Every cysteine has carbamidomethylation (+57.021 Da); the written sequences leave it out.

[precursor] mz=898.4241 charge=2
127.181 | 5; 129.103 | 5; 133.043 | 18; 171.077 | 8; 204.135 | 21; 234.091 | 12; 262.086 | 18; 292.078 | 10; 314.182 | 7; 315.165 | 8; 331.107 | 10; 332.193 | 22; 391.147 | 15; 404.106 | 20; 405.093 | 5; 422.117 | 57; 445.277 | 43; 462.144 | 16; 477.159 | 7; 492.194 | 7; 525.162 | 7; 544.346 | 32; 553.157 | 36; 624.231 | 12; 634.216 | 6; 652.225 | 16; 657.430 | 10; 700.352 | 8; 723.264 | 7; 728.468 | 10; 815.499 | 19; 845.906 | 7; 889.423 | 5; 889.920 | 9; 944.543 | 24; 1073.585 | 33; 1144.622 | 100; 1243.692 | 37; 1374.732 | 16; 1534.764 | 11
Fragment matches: 1144.622 = y11 | 422.117 = b3 | 445.277 = y4 | 1243.692 = y12 | 553.157 = b4 | 1073.585 = y10 | 544.346 = y5 | 944.543 = y9 | 332.193 = y3 | 204.135 = y2 | 404.106 = b3-H2O | 815.499 = y8 | 262.086 = b2 | 133.043 = a1 | 1374.732 = y13 | 652.225 = b5 | 391.147 = int(CMV) | 624.231 = a5 | 234.091 = a2 | 1534.764 = y14 | 728.468 = y7 | 657.430 = y6 | 292.078 = int(CM) | 889.920 = precursor-H2O^2+ 13C | 315.165 = y3-NH3 | 525.162 = a4 | 492.194 = int(TCMV) | 723.264 = b6 | 314.182 = y3-H2O | 634.216 = b5-H2O | 889.423 = precursor-H2O^2+ | 129.103 = y1-H2O
Potential peptides: {"CTCMVAEESAIVLQGK": 0.99}
Modifications: only the fixed ones; Calculated mass: 1794.8314 Da; Mass error: +1.2 ppm; Bond coverage: 13 of 15; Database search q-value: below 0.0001; Residues the ladder does not order: C1-T2, G15-K16

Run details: Recorded for this sample: organism: Synechococcus; treatment: cyanophage infection. The digestion used trypsin. Spectra from Q Exactive, fragmentation method HCD.